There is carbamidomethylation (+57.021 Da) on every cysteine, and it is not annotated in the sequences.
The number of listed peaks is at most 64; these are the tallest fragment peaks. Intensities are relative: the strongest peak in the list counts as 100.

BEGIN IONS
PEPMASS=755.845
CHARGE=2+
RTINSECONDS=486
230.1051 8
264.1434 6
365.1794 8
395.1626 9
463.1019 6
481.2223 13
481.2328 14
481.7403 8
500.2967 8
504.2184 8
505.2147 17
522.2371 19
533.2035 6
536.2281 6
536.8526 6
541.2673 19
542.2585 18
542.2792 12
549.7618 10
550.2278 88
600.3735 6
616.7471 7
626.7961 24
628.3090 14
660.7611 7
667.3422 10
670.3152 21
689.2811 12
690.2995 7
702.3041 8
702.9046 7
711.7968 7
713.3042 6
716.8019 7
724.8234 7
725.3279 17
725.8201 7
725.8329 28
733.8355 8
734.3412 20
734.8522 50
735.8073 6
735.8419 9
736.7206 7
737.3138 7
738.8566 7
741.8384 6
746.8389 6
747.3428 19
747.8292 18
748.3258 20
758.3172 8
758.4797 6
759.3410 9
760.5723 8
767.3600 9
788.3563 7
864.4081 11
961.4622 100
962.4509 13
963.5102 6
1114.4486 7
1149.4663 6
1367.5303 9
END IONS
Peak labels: 541.2673: y5, 670.3152: y6 +E, 767.3600: y7 +P, 864.4081: y8 +P, 961.4622: y9 +P, 481.2328: y9^2+, 549.7618: y10^2+ +H, 626.7961: y12^2+ +PG, 550.2278: b5, 395.1626: b4-18, 533.2035: b5-17, 522.2371: a5, 746.8389: parent-18^2+, 747.3428: parent-17^2+
First choice: [+43.0058]-QSPGHPPPEPGPDR
Confidence: 80%
Also possible: something unlisted (20%)

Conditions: Sample conditions: organism: Macaca fascicularis; material: sperm. Protein digestion was performed with trypsin. Acquired on timsTOF Pro.